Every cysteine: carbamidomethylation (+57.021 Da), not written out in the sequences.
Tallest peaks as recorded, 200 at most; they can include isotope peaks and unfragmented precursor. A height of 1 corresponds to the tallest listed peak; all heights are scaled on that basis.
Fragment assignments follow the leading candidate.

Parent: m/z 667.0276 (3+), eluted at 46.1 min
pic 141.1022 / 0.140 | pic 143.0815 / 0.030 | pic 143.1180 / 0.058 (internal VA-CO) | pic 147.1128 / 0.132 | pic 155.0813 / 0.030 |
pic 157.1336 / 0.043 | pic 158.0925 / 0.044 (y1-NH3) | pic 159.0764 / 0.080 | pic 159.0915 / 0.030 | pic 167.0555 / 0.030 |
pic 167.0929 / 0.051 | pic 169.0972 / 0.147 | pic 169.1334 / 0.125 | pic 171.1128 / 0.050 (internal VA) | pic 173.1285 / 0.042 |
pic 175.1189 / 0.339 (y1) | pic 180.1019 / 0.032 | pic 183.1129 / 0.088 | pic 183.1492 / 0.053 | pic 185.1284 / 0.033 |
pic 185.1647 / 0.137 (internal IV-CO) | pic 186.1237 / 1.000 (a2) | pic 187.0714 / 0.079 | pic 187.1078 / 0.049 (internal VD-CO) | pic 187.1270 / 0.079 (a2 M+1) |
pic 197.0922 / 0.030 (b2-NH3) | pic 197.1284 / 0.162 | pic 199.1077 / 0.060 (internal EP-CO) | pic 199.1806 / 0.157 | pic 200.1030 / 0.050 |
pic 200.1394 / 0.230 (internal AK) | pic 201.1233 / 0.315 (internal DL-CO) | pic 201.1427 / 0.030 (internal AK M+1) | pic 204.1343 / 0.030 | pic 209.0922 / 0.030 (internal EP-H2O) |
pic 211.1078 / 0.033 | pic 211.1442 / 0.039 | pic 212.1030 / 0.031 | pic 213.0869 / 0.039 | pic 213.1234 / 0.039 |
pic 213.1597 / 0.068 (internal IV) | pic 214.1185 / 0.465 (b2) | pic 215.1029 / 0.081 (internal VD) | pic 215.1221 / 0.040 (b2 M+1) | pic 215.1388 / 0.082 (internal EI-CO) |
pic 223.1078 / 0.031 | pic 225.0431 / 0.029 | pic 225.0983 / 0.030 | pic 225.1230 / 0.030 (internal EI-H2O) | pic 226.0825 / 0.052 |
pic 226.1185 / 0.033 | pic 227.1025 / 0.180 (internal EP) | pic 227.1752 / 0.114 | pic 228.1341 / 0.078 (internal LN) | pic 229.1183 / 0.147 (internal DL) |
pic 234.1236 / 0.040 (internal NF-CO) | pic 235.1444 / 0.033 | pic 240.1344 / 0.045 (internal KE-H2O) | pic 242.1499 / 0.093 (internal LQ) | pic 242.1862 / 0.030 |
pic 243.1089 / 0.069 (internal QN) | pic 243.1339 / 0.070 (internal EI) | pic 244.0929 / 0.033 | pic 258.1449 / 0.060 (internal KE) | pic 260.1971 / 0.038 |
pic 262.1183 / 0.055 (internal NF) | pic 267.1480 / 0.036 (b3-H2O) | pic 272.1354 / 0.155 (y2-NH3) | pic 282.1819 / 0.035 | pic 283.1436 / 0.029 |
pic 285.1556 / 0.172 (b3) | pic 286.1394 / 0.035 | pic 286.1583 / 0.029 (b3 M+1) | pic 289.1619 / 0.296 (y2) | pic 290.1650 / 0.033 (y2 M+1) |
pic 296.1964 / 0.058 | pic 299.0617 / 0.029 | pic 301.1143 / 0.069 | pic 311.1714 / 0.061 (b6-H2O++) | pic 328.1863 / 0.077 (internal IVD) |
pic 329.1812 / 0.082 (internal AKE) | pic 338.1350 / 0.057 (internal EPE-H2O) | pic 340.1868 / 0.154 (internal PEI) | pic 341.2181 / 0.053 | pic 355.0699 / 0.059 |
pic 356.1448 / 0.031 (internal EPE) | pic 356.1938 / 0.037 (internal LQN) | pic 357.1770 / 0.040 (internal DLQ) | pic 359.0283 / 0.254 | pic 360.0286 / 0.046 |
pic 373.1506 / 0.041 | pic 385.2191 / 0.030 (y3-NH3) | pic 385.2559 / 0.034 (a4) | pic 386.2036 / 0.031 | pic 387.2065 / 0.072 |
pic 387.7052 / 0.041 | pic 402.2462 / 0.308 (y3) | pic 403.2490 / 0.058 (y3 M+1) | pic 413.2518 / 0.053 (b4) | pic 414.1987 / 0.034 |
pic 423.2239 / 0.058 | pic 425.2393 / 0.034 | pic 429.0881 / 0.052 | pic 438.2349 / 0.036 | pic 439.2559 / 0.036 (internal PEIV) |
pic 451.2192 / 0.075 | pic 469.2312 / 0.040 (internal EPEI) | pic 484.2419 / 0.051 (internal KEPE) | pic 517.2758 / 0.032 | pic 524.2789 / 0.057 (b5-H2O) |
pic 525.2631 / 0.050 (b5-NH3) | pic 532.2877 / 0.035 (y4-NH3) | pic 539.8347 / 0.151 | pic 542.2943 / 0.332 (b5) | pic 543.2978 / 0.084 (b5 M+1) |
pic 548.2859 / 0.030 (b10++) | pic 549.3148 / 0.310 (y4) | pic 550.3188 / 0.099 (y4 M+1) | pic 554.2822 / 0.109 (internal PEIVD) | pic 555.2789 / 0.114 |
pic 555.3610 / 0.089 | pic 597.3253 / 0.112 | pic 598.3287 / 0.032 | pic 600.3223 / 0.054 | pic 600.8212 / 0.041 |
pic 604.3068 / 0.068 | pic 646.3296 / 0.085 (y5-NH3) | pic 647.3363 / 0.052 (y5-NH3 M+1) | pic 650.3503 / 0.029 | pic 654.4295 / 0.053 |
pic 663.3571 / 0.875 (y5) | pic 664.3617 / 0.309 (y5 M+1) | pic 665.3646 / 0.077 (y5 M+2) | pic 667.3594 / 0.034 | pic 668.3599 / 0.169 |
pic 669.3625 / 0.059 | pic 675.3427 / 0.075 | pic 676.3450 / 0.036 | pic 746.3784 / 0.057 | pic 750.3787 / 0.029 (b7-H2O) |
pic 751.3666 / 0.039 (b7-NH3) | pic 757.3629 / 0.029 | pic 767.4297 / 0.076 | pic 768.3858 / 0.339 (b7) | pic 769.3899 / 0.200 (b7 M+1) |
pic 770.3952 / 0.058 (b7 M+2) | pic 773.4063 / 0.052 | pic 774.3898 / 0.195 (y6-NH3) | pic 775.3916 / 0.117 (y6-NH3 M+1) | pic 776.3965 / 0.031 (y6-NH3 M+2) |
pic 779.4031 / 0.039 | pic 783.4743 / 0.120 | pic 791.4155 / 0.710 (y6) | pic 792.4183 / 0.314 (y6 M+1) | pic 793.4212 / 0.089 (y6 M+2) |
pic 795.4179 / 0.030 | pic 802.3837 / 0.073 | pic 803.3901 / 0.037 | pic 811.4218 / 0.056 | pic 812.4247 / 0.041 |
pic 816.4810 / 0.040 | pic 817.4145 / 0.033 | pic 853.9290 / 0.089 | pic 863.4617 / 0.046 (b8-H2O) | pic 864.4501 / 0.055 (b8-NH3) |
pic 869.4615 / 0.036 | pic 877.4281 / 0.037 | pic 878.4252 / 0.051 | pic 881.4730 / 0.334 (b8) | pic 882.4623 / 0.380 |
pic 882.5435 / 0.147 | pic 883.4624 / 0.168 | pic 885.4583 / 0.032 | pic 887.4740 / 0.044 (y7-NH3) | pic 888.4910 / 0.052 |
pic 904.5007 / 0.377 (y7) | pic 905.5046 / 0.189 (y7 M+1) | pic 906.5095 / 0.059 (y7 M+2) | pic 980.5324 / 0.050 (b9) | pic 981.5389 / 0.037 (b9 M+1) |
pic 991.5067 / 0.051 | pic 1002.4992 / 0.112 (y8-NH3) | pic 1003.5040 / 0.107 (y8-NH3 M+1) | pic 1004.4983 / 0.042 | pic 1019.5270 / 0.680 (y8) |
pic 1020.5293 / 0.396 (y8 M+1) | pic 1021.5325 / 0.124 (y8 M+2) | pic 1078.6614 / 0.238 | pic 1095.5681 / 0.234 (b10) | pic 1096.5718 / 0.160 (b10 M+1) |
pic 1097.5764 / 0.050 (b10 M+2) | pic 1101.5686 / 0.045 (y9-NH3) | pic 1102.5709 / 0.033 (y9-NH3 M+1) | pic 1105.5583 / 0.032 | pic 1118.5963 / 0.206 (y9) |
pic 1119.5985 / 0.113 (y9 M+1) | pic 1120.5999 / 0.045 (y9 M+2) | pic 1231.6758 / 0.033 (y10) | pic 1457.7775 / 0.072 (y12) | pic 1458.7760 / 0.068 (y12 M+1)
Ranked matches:
1) NVAKEPEIVDLQNFLNR (prob. 99%)
Mods: none | Precursor mass error: +3.8 ppm | Intensity explained: 69% | Bond coverage: 14 of 16 | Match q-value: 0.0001 | Source protein: UDP-N-acetylglucosamine 1-carboxyvinyltransferase (murA, F4LT19) | Residues: 182-198 | Taxon: Tepidanaerobacter acetatoxydans | Neutral mass: 1998.061 Da | Order not shown by the fragments: N1-V2, P6-E7

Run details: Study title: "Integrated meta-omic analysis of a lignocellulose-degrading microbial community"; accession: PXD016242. Experimental condition: organism: SEM1b microbial consortium (Ruminiclostridium thermocellum, Coprothermobacter proteolyticus, Methanothermobacter thermautotrophicus and others); material: cells from culture; medium: spruce cellulose medium; time: 23 h. The digestion used trypsin. Acquisition details: instrument Q Exactive, fragmentation HCD.